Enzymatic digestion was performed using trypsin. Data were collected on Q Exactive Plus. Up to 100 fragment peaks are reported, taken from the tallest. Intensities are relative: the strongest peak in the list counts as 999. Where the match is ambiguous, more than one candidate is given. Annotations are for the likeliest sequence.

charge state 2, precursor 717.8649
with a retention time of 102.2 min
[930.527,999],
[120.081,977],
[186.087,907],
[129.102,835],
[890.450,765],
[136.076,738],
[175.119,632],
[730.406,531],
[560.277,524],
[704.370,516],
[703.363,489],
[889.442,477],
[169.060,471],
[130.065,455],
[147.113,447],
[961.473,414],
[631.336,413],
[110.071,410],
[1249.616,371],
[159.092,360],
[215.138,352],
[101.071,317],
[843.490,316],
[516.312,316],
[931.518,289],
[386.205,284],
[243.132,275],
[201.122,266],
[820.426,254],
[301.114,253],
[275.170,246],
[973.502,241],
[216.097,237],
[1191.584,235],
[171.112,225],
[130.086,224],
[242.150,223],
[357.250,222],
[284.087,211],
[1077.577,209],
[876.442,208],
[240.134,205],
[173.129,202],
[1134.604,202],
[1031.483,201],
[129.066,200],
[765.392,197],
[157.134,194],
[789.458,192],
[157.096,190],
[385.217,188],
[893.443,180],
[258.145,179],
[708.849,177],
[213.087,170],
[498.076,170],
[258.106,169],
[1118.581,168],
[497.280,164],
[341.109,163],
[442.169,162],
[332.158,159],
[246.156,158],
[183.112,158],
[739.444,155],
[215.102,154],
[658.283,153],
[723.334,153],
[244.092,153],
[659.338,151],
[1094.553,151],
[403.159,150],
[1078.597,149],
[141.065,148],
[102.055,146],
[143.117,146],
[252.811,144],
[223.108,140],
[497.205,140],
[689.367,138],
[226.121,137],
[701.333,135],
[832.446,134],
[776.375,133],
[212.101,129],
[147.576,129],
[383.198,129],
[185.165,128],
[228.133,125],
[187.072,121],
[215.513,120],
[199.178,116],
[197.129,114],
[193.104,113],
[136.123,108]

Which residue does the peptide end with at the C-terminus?
It is lysine (K).

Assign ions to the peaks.
930.527 is y8, 120.081 is imm(F), 186.087 is b2, 129.102 is y1-H2O, 730.406 is y6, 169.060 is b2-NH3, 147.113 is y1, 631.336 is y5, 101.071 is imm(Q), 843.490 is y7, 516.312 is y4, 386.205 is y3-NH3, 301.114 is b3, 275.170 is y2, 130.086 is y1-NH3, 284.087 is b3-NH3, 1077.577 is y9, 1134.604 is y10, 385.217 is y3-H2O, 258.145 is y2-NH3, 708.849 is precursor-H2O 2+, 341.109 is b4-NH3

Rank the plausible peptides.
1. GQDGFSIVDLQQK, probability 99%